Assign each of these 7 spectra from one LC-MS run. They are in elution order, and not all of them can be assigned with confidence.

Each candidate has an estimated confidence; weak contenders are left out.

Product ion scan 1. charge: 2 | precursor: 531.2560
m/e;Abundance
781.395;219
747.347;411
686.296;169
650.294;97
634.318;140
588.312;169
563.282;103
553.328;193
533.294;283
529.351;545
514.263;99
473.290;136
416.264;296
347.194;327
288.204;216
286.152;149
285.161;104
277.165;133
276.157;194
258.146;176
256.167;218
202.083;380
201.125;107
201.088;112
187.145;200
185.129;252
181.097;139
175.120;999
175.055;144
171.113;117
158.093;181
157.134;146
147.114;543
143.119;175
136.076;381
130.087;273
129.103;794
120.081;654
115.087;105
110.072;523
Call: SNLPAESMGR
Est. probability: 0.90
Identified fragments: y(1)-NH3 = 158.09, y(1) = 175.12, b(2) = 202.08, y(6) = 650.29, y(7) = 747.35

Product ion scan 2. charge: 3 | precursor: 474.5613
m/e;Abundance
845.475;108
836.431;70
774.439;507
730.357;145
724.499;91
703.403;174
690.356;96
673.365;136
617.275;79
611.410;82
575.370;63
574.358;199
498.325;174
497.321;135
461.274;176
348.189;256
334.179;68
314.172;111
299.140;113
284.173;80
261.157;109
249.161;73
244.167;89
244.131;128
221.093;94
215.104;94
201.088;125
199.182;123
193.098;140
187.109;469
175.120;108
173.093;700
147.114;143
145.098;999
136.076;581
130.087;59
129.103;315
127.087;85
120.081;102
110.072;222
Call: YYYEIGKGDSAR
Est. probability: 0.60
Identified fragments: immonium Y = 136.08, y(1) = 175.12, a(2) = 299.14, y(7) = 690.36

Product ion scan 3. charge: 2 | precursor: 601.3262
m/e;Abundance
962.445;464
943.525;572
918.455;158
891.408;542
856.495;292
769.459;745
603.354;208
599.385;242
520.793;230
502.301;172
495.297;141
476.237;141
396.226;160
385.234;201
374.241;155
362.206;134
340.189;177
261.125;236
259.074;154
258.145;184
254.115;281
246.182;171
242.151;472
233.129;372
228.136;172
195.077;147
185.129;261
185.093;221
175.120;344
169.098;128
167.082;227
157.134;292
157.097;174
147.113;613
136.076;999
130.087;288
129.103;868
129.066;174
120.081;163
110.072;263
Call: LAVEDKLEER
Est. probability: 0.75
Could also be: LLREAQESGAK (0.05)
Different peptides fit this precursor.
Identified fragments, assuming the first: a(2) = 157.13, y(1) = 175.12, b(2) = 185.13, y(7) = 918.46
Apparently also in the isolation window: GALASDNVDDVK, 2+, precursor 602.30. Ions: b(2) = 129.07, y(1) = 147.11, b(3) = 242.15, y(2) = 246.18, y(4) = 476.24, y(8) = 891.41, y(9) = 962.45

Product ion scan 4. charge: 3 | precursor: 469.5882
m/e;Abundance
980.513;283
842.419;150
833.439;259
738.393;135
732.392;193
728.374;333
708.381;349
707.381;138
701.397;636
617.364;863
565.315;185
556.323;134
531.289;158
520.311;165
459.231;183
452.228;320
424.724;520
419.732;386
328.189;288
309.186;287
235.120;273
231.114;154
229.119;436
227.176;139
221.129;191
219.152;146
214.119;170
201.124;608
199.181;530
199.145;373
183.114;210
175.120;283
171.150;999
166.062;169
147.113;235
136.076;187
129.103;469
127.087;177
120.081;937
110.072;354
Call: VVEVFTDPSASKK
Est. probability: 0.99
Identified fragments: immonium F = 120.08, y(1)-H2O = 129.10, y(1) = 147.11, a(2) = 171.15, b(2) = 199.15, y(6)^2 = 309.19, b(3) = 328.19, y(5) = 520.31, y(10)-H2O^2 = 531.29, y(6) = 617.36, y(7) = 732.39, y(8) = 833.44, y(9) = 980.51

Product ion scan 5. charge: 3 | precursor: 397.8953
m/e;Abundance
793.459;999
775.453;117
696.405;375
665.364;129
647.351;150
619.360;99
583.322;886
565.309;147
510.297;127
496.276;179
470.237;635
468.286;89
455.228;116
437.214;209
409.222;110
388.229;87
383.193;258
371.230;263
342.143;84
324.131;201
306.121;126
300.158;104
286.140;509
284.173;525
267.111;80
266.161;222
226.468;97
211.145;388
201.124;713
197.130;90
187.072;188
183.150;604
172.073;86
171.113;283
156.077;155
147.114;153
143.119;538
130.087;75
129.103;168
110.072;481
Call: VADIPLLGEHK
Est. probability: 0.99
Identified fragments: immonium H = 110.07, y(1)-H2O = 129.10, y(1)-NH3 = 130.09, a(2) = 143.12, y(1) = 147.11, b(2) = 171.11, internal IP-CO = 183.15, internal AD = 187.07, internal IP = 211.15, y(2)-H2O = 266.16, internal EH = 267.11, y(2) = 284.17, b(3) = 286.14, internal ADI = 300.16, internal GEH-H2O = 306.12, internal GEH = 324.13, y(7)-H2O^2 = 388.23, internal LGEH = 437.21, a(5) = 468.29, y(4) = 470.24, b(5) = 496.28, internal PLLGE = 510.30, y(5)-H2O = 565.31, y(5) = 583.32, internal PLLGEH = 647.35, y(6) = 696.41, y(7)-H2O = 775.45, y(7) = 793.46

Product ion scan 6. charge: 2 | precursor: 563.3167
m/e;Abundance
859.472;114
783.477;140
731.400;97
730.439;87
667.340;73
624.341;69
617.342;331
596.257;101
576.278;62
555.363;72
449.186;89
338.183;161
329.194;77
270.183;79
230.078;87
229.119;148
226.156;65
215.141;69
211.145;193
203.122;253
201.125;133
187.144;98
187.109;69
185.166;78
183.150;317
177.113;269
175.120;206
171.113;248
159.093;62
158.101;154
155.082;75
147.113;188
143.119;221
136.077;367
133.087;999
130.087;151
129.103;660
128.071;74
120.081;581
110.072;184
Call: DGGIDILLGPR
Est. probability: 0.90
Identified fragments: y(1) = 175.12, b(3) = 230.08, y(3) = 329.19, y(5) = 555.36, y(7) = 783.48

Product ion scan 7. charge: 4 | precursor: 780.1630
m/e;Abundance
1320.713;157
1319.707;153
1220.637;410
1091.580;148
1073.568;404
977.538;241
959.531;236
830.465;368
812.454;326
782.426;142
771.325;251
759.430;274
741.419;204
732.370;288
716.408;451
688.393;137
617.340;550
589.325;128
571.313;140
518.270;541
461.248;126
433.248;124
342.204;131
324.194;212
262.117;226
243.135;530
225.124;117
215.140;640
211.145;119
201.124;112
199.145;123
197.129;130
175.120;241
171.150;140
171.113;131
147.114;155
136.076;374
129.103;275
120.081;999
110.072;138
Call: VVM[+15.9949]ASDLLALTM[+15.9949]LKPPGEFGADIVVGSAQR
Est. probability: 0.60
Identified fragments: immonium F = 120.08, a(2) = 171.15, y(1) = 175.12, b(2) = 199.15, internal DLL = 342.20, y(4) = 461.25, y(5) = 518.27, y(6) = 617.34, y(7) = 716.41

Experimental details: enzyme=trypsin. MS/MS fragmentation: HCD.